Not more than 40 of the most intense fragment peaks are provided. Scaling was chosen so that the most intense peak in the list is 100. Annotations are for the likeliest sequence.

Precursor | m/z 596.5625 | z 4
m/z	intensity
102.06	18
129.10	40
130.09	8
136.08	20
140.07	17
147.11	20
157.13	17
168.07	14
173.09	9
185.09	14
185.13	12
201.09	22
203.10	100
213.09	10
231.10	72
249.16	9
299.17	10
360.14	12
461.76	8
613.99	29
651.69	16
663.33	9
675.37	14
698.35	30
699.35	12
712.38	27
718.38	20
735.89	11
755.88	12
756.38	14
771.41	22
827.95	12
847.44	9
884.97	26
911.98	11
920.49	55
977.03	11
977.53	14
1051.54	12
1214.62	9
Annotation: 102.06 [immonium E], 129.10 [y1-18], 130.09 [y1-17], 136.08 [immonium Y], 147.11 [y1], 157.13 [internal AI-28], 173.09 [internal EA-28], 185.13 [internal AI], 201.09 [internal EA], 203.10 [a2], 213.09 [b2-18], 231.10 [b2], 299.17 [internal IAN], 360.14 [b3], 461.76 [y8^2], 613.99 [y16^3], 651.69 [y17^3], 663.33 [y11-17^2], 675.37 [y18^3], 718.38 [y19^3], 735.89 [y12^2], 771.41 [y13^2], 827.95 [y14^2], 884.97 [y15^2], 911.98 [y16-17^2], 920.49 [y16^2], 977.03 [y17^2], 977.53 [y17^2 13C], 1051.54 [y9], 1214.62 [y10]
Matches:
* TEEAIANLAKQYEGDEKAFKK - 99%
Formula: C105H167N27O36
Intensity explained: 81%
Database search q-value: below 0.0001
Species: Acididesulfobacillus acetoxydans
Order taken from the database: T1-E2, K10-Q11, G14-K20

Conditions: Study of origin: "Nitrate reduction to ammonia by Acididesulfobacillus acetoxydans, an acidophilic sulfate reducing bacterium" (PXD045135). The sample material stems from Acididesulfobacillus acetoxydans. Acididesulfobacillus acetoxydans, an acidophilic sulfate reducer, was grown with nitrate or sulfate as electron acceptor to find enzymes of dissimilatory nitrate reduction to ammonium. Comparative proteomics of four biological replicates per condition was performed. Sample conditions: strain: DSM 29876; material: cells; medium: anoxic basal medium with glycerol and yeast extract; time: mid-exponential phase; treatment: sulfate as electron acceptor (20 mM sulfate). Protease used: trypsin. Instrument: Orbitrap Exploris 480 (fragmentation by HCD).